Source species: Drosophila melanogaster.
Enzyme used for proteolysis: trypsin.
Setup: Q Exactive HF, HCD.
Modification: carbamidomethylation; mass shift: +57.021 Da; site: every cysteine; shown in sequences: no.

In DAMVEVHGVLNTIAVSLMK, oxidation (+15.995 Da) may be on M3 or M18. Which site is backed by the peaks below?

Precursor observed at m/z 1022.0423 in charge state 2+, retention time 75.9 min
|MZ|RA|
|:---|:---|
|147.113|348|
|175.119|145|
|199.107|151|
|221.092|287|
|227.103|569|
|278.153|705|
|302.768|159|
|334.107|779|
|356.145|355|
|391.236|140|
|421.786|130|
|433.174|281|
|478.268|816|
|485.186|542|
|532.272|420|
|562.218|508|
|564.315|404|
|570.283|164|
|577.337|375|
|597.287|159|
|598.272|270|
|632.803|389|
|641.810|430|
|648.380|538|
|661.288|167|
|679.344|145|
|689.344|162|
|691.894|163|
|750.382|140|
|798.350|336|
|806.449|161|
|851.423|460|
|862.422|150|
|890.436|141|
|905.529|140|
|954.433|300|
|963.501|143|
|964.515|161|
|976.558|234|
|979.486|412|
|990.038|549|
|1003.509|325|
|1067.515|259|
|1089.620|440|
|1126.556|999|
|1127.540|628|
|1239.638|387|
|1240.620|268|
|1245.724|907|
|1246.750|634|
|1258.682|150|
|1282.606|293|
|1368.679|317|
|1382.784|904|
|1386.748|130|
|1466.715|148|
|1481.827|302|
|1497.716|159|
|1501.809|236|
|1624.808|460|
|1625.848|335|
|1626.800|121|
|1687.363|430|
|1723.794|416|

Result: site M3, DAM(+15.99)VEVHGVLNTIAVSLMK. y4 at 478.268, y12 at 1245.724 and y13 at 1382.784 will fit M3 but will not fit M18.

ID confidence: fairly confident, 90%
Fragment matches: 147.11 (y1), 278.15 (y2), 391.24 (y3), 478.27 (y4), 577.34 (y5), 648.38 (y6), 976.56 (y9), 1089.62 (y10), 1245.72 (y12), 1382.78 (y13), 691.89 (y13^2), 964.52 (y18^2), 334.11 (b3), 433.17 (b4), 562.22 (b5), 661.29 (b6), 798.35 (b7), 954.43 (b9), 1067.52 (b10), 1282.61 (b12), 641.81 (b12^2), 1466.72 (b14), 597.29 (b6-CH4SO), 890.44 (b9-CH4SO), 632.80 (b12-H2O^2), 689.34 (b13-H2O^2), 1501.81 (b15-CH4SO), 990.04 (parent-CH4SO^2)